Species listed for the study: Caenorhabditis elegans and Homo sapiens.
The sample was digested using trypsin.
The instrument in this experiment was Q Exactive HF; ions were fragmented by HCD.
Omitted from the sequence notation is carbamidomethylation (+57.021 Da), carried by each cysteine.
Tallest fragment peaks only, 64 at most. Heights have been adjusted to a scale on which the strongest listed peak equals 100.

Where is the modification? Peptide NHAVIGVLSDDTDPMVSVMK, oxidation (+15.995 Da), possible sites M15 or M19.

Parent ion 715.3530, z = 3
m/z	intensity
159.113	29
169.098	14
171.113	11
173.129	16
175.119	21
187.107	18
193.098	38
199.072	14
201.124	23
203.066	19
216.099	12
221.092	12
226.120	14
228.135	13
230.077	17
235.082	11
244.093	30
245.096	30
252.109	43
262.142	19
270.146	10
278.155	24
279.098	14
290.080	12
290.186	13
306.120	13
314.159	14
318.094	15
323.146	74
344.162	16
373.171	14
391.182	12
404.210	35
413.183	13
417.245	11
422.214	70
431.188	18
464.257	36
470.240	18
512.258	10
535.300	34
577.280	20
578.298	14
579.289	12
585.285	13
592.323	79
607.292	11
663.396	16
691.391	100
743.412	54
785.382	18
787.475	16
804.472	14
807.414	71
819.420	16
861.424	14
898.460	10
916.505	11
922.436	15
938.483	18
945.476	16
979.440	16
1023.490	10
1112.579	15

The position is M15, as in NHAVIGVLSDDTDPM[Oxidation]VSVMK. Ion evidence (y2 at 278.155 and y4 at 464.257) fits M15, not M19.

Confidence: confident
Fragment ions: y2 278.155, y4 464.257, y7 807.414, y7(2+) 404.210, y8 922.436, y9 1023.490, b2 252.109, b3 323.146, b4 422.214, b5 535.300, b6 592.323, b7 691.391, b8 804.472, y7-CH4SO 743.412, b2-NH3 235.082, b3-NH3 306.120, a7 663.396, int(VS-CO) 159.113, int(VS-H2O) 169.098, int(AV) 171.113, int(LS-CO) 173.129, int(VS) 187.107, int(LS) 201.124, int(SD) 203.066, int(PM[Oxidation]) 245.096, int(SDD) 318.094, int(PM[Oxidation]V) 344.162
Probably co-isolated: ERLEEQLNTDEGSLLLER (3+, m/z 715.37): y1 175.119, y3 417.245, b6 785.382, y7 787.475, b7 898.460